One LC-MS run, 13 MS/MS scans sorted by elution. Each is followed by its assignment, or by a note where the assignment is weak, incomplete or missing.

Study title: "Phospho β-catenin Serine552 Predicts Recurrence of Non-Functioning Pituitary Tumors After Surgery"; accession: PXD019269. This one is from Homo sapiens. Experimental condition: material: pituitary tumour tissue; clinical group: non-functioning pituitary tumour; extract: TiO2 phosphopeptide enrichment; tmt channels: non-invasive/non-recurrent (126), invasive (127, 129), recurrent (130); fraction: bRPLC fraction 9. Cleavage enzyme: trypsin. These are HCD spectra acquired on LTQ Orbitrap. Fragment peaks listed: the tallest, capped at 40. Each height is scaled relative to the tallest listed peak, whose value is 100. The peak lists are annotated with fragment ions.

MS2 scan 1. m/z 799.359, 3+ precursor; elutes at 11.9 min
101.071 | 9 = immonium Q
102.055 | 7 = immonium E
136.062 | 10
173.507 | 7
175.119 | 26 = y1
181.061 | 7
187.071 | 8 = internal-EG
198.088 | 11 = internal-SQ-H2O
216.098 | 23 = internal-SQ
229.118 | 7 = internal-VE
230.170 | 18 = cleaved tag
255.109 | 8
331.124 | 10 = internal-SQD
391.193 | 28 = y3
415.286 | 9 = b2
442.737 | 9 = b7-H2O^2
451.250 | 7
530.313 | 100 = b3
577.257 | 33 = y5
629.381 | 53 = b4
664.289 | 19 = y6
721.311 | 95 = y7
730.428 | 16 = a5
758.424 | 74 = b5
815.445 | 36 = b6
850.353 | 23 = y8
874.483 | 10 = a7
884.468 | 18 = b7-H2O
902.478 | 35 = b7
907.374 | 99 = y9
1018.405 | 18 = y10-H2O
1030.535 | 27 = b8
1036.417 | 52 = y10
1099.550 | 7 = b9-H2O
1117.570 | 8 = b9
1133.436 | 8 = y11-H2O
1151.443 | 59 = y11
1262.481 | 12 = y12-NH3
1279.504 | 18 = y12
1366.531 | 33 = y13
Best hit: K[+229.1629]GDVEGSQSQDEGEGSGESER - secure
Intensity explained: 96%
Protein's organism: Homo sapiens

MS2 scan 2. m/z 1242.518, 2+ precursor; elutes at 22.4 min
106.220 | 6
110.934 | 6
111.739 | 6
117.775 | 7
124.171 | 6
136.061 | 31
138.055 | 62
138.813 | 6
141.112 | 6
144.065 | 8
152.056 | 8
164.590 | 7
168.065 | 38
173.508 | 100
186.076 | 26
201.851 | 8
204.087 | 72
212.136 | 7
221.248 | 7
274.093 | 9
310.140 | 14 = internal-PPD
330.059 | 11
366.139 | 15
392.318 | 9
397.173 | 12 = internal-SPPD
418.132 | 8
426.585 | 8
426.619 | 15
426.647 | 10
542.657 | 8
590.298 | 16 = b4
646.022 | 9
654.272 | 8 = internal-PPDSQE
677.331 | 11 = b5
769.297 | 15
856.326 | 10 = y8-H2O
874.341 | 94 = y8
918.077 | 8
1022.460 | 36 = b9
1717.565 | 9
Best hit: [+229.1629]-GTSDSSSGNVSEGESPPDSQEDS - uncertain

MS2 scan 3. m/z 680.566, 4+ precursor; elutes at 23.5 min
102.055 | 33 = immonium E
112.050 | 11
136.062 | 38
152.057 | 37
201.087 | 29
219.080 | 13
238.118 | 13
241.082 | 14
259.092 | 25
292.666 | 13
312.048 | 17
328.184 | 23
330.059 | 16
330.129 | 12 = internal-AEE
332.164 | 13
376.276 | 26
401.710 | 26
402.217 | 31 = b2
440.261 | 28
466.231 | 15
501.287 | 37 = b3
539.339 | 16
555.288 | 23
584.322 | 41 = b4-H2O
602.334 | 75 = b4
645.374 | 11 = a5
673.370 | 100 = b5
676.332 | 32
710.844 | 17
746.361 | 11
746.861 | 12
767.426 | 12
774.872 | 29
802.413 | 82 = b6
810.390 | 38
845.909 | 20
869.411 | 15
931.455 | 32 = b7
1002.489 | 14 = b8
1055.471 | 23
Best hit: [+229.1629]-GDVTAEEAAGAS[+79.9663]PAK[+229.1629]ANGQENGH - favoured

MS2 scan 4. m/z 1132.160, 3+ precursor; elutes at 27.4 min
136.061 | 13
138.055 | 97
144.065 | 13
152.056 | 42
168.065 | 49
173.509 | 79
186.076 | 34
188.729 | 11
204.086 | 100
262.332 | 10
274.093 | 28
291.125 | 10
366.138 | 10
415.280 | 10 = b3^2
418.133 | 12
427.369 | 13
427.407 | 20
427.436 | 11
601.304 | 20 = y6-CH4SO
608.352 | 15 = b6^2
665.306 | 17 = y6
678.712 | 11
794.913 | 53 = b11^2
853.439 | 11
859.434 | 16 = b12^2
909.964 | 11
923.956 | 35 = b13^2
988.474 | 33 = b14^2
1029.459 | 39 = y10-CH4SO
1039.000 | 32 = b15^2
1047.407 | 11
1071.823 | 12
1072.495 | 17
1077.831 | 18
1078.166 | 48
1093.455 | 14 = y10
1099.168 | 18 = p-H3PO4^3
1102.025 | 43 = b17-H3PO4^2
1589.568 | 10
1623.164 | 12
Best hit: [+229.1629]-EK[+229.1629]LQEEGGGSDEEETGS[+79.9663]PSEDGM[+15.9949]QSAR at M+1 - probable
Intensity explained: 33%
Protein's organism: Homo sapiens

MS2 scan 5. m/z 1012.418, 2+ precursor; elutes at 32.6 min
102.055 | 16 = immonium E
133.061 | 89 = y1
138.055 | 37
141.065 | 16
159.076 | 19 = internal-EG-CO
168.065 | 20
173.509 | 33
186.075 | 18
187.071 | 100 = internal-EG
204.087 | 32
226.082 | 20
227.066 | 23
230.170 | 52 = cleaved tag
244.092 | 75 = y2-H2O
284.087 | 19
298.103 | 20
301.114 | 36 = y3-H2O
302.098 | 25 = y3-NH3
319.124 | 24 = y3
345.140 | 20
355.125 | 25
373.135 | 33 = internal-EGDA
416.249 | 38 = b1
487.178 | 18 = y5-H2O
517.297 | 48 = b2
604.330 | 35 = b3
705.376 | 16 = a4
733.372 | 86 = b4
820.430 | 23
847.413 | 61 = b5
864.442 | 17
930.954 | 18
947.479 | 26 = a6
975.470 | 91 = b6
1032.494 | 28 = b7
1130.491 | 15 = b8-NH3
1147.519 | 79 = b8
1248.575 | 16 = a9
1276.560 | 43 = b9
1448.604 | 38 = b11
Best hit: [+229.1629]-WTSENQGDEGDAGEGEN - secure
Intensity explained: 76%
Protein's organism: Homo sapiens
Cleavage: one end was not made by the enzyme

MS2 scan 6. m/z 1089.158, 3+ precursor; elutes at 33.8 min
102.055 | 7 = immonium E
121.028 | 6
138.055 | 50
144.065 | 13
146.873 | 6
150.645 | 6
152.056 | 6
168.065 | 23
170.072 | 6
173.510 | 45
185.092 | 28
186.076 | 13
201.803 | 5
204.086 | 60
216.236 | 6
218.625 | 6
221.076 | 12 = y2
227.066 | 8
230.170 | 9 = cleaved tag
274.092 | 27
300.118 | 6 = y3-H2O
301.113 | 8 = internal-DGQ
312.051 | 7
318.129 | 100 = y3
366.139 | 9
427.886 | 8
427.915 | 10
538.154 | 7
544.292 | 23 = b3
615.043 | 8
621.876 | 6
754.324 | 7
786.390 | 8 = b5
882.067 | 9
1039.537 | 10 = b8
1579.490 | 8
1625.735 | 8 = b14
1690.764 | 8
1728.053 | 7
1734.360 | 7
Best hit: [+229.1629]-NAEQNGPVDGQGDNPGPQAAEQGTDTAVPSD - uncertain

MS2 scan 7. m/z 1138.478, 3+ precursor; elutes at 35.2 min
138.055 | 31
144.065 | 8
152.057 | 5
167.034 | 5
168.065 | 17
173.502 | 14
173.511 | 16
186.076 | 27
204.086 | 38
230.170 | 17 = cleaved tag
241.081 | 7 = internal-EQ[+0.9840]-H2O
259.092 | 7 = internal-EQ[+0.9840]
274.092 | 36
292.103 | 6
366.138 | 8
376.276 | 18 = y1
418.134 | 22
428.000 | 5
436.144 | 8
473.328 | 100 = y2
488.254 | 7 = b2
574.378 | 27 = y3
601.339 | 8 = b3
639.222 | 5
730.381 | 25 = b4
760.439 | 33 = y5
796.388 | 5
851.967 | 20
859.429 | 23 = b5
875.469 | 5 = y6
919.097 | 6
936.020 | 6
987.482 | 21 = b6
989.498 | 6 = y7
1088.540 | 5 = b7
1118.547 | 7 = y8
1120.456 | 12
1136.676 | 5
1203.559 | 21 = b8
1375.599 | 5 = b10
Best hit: [+229.1629]-EELEQ[+0.9840]QTDGDC[+57.0215]EEDEEEENDGETPK[+229.1629] - probable
Intensity explained: 53%
Protein's organism: Homo sapiens

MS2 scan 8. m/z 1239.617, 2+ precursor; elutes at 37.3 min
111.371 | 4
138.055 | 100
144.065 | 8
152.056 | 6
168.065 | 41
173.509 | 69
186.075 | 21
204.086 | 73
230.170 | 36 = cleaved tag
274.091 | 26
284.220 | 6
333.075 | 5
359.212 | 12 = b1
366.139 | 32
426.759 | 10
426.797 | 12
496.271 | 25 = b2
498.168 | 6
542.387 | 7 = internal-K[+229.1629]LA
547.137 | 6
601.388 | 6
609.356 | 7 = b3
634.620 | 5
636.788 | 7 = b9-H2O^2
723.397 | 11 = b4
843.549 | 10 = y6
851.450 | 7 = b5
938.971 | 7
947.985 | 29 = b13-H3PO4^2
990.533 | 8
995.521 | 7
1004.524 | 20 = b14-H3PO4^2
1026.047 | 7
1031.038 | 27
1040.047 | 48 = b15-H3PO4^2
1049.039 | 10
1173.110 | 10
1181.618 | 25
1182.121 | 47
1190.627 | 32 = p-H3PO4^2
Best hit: [+229.1629]-EHLNQGSS[+79.9663]QETDK[+229.1629]LAPVS - uncertain; alternatively [+229.1629]-EHLNQGSSQET[+79.9663]DK[+229.1629]LAPVS - outside chance; alternatively [+229.1629]-EHLNQGS[+79.9663]SQETDK[+229.1629]LAPVS - outside chance
Protein's organism: Homo sapiens

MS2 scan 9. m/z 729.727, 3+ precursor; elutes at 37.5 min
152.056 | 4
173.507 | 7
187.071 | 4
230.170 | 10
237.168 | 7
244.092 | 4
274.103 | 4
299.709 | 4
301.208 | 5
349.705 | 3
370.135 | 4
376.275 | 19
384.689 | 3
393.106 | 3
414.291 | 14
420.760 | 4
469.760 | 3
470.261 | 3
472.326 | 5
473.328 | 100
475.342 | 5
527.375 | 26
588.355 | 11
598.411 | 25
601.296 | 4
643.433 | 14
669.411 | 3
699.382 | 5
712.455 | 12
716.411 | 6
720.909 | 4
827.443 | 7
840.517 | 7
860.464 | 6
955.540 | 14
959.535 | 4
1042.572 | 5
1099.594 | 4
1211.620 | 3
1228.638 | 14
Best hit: unassigned

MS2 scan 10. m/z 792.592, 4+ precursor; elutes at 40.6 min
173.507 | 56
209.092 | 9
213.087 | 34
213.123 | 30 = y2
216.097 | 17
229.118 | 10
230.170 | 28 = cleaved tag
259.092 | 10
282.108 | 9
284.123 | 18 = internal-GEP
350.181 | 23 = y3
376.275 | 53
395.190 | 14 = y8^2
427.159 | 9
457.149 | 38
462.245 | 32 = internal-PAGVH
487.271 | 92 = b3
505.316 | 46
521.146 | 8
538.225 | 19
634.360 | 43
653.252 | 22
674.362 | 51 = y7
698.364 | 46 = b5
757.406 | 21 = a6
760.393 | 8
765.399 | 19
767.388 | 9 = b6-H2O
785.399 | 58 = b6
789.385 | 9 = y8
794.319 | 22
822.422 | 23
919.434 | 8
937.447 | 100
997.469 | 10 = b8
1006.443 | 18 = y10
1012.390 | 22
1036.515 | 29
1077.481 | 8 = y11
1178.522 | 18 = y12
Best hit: [+229.1629]-AGEPNSPDAEEANS[+79.9663]PDVTAGC[+57.0215]DPAGVHPP - probable; alternatively [+229.1629]-AGEPNS[+79.9663]PDAEEANSPDVTAGC[+57.0215]DPAGVHPP - outside chance
Intensity explained: 44%
Protein's organism: Homo sapiens
Cleavage: one end was not made by the enzyme

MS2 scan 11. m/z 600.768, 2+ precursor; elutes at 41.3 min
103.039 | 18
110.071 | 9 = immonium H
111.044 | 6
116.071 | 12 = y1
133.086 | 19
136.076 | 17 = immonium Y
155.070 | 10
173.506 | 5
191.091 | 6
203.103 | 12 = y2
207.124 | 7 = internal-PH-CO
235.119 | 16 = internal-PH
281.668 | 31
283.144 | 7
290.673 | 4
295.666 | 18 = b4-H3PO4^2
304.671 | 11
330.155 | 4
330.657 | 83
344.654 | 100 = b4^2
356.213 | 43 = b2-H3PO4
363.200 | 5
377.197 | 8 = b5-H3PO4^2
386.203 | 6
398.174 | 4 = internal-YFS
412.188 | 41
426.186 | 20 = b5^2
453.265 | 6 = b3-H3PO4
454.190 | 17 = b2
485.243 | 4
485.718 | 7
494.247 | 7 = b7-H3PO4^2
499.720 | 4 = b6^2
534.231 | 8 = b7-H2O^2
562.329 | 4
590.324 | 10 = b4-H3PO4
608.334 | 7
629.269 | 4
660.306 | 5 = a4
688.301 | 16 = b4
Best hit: [+229.1629]-GS[+79.9663]PHYFSP - secure
Intensity explained: 54%
Protein's organism: Homo sapiens
Cleavage: one end was not made by the enzyme

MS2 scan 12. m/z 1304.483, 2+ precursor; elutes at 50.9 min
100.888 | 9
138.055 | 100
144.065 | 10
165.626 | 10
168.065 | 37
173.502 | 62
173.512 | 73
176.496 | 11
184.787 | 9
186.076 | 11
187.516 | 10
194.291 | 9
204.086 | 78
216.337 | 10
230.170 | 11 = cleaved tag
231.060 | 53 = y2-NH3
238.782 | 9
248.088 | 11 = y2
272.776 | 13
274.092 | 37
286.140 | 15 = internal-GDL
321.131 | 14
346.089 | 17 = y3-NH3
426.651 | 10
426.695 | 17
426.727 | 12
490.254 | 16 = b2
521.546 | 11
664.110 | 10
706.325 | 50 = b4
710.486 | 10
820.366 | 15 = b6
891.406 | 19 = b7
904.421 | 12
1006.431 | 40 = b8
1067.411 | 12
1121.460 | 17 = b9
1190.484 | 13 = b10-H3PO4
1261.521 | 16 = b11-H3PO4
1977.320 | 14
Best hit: [+229.1629]-MESEGGADDS[+79.9663]AEEGDLLDDDDN - probable
Intensity explained: 32%
Protein's organism: Homo sapiens
Cleavage: one end was not made by the enzyme

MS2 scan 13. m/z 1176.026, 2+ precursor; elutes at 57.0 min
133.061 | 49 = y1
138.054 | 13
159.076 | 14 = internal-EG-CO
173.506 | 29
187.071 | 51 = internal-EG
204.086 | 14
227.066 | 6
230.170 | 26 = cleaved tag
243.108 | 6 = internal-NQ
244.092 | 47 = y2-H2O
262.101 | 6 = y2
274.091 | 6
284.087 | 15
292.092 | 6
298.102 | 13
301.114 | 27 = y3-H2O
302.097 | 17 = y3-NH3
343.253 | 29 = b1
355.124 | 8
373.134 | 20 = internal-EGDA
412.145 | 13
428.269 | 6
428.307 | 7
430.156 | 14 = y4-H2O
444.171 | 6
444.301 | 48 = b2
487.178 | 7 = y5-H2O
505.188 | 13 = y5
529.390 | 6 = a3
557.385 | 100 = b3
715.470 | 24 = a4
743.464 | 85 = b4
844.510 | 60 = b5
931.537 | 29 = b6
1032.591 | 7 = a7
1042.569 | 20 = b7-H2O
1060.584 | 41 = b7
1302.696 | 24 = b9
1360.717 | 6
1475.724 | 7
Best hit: [+229.1629]-LTLWTSENQGDEGDAGEGEN - secure
Intensity explained: 83%
Protein's organism: Homo sapiens
Cleavage: one end was not made by the enzyme